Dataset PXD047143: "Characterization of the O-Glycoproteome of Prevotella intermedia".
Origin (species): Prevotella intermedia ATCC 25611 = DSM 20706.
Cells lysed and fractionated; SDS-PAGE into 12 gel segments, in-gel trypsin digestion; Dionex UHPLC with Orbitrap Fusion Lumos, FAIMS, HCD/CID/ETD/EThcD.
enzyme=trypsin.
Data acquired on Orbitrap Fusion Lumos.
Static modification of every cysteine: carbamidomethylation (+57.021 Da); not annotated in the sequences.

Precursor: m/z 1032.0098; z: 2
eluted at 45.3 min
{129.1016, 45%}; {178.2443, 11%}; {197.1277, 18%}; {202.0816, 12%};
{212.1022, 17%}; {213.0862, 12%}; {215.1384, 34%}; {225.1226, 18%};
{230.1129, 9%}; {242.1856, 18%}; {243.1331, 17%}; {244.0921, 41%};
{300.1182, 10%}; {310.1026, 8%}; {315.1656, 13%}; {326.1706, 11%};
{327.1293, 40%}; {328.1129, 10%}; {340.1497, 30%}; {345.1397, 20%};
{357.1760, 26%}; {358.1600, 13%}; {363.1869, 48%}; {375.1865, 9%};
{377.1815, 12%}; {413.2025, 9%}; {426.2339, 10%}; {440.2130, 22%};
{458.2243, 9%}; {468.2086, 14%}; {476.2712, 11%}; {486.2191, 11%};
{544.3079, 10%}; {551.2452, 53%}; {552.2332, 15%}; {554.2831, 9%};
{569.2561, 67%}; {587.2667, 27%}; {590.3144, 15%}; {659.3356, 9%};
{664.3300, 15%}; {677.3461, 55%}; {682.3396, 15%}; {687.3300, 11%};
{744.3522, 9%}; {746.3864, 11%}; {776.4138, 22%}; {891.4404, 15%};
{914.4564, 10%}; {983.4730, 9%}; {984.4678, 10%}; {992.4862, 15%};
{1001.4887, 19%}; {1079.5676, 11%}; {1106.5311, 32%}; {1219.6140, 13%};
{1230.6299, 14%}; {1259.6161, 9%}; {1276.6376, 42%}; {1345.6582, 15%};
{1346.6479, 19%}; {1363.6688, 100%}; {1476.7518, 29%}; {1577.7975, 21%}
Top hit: ELDQTISGLNTDVSNLKTD
Posterior probability: 99%
Modified residues: none
Mass error: -0.8 ppm
Cleavages seen: 15 of 18
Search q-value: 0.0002
Observed mass: 2062.005 Da
Specificity: one end was not made by the enzyme
Order taken from the database: E1-L2, K17-D19
Annotated peaks:
202.0816 int. SN
212.1022 int. QT-H2O
215.1384 a2
225.1226 b2-H2O
230.1129 int. QT
242.1856 int. LK
243.1331 b2
244.0921 int. DQ
315.1656 int. SNL
327.1293 int. DQT-H2O
340.1497 b3-H2O
345.1397 int. DQT
357.1760 int. LDQ
358.1600 b3
363.1869 y3
458.2243 a4
468.2086 b4-H2O
476.2712 y4
486.2191 b4
569.2561 b5-H2O
587.2667 b5
590.3144 y5
659.3356 y6-H2O
677.3461 y6
682.3396 y13^2
776.4138 y7
891.4404 y8
992.4862 y9
1106.5311 y10
1219.6140 y11
1259.6161 y12-NH3
1276.6376 y12
1345.6582 y13-H2O
1346.6479 y13-NH3
1363.6688 y13
1476.7518 y14
1577.7975 y15